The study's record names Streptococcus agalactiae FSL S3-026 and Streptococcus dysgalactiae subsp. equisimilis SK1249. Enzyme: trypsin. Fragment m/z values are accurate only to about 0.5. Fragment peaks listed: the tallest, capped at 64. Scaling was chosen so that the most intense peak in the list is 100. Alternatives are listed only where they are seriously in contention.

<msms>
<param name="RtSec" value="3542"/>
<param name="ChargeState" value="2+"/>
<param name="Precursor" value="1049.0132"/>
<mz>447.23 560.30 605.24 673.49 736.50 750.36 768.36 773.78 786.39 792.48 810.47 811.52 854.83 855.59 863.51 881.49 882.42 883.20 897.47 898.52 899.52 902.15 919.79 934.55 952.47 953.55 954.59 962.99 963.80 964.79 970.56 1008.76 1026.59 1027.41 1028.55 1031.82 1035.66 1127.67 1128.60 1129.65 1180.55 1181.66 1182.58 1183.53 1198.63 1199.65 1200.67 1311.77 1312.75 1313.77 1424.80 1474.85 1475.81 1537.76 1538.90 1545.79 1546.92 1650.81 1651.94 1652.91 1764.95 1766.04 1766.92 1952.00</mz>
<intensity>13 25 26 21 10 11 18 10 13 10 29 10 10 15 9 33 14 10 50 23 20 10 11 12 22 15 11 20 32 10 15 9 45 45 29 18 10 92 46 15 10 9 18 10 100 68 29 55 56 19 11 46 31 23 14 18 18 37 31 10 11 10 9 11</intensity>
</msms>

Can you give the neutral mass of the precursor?
It is 2096.012 Da, since (m/z − 1.00728) × 2 gives that value.

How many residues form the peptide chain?
The peptide is 19 residues long.

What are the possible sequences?
TASEYAYLATESHLLNADK - 99%

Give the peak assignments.
1198.63 y11 | 1127.67 y10 | 1199.65 y11 isotope | 1312.75 y12 isotope | 1311.77 y12 | 897.47 y8 | 1128.60 y10 isotope | 1474.85 y13 | 1026.59 y9 | 1650.81 b15 | 881.49 b8-H2O | 1475.81 y13 isotope | 1651.94 b15 isotope | 810.47 y7 | 605.24 b6-H2O | 560.30 y5 | 1537.76 b14 | 898.52 y8 isotope | 952.47 b9-H2O | 673.49 y6 | 899.52 b8 | 962.99 y17²⁺ | 768.36 b7-H2O | 1545.79 y14 | 1546.92 y14 isotope | 1182.58 b11-H2O | 953.55 b9-H2O isotope | 970.56 b9 | 882.42 b8-H2O isotope | 1538.90 b14 isotope | 447.23 y4 | 786.39 b7 | 919.79 y16²⁺ | 1424.80 b13 | 1764.95 b16 | 811.52 y7 isotope | 1183.53 b11-H2O isotope | 1766.04 b16 isotope | 792.48 y7-H2O

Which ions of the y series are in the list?
y4, y5, y6, y7, y8, y9, y10, y11, y12, y13, y14, y16 and y17.

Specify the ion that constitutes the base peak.
Peak at m/z 1198.63, assigned y11: the last 11 residues (ATESHLLNADK), charge 1+.

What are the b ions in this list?
b7, b8, b9, b13, b14, b15 and b16.

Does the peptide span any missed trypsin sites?
Zero missed sites.